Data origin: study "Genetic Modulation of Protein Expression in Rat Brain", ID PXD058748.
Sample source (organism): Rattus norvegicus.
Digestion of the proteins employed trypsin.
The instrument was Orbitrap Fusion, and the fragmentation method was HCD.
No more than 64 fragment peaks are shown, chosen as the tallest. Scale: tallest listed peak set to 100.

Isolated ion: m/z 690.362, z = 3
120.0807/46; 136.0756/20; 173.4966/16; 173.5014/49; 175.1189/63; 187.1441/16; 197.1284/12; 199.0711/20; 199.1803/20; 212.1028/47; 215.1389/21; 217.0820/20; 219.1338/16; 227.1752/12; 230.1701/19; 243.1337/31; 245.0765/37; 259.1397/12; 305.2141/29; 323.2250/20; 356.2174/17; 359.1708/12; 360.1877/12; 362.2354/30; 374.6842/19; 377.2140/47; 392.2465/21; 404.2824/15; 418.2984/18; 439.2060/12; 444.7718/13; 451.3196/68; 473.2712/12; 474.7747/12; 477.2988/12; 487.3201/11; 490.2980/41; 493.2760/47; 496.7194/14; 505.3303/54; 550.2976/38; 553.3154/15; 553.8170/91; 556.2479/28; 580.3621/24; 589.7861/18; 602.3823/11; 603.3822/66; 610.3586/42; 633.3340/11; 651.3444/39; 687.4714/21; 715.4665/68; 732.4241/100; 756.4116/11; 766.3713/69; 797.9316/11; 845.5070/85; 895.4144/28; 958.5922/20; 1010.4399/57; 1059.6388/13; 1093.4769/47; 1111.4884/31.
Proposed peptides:
1) [TMTpro]-GMGTDEDTLIEILTTR (very strong)
Mods: a TMTpro tag on the N-terminus
Calculated monoisotopic mass: 2068.0683 Da
Cleavages seen: 14 of 15
From protein: Annexin A3 (Anxa3, P14669)
Protein's organism: Rattus norvegicus
Explained peaks:
120.0807/46 (?); 136.0756/20 (?); 173.4966/16 (?); 173.5014/49 (?); 175.1189/63 (y1); 187.1441/16 (int TL-28); 197.1284/12 (int TL-18); 199.0711/20 (int TD-18); 199.1803/20 (int LI-28); 212.1028/47 (?); 215.1389/21 (int TL); 217.0820/20 (int TD); 219.1338/16 (?); 227.1752/12 (int LI); 230.1701/19 (?); 243.1337/31 (int IE); 245.0765/37 (int DE); 259.1397/12 (y2-17); 305.2141/29 (tag ion); 323.2250/20 (?); 356.2174/17 (int LIE); 359.1708/12 (?); 360.1877/12 (y3-17); 362.2354/30 (b1); 374.6842/19 (?); 377.2140/47 (y3); 392.2465/21 (?); 404.2824/15 (?); 418.2984/18 (?); 439.2060/12 (?); 444.7718/13 (?); 451.3196/68 (?); 473.2712/12 (y4-17); 474.7747/12 (?); 477.2988/12 (?); 487.3201/11 (?); 490.2980/41 (y4); 493.2760/47 (b2); 496.7194/14 (?); 505.3303/54 (?); 550.2976/38 (b3); 553.3154/15 (?); 553.8170/91 (?); 556.2479/28 (?); 580.3621/24 (?); 589.7861/18 (?); 602.3823/11 (?); 603.3822/66 (y5); 610.3586/42 (?); 633.3340/11 (b4-18); 651.3444/39 (b4); 687.4714/21 (?); 715.4665/68 (?); 732.4241/100 (y6); 756.4116/11 (?); 766.3713/69 (b5); 797.9316/11 (?); 845.5070/85 (y7); 895.4144/28 (b6); 958.5922/20 (y8); 1010.4399/57 (b7); 1059.6388/13 (y9); 1093.4769/47 (b8-18); 1111.4884/31 (b8).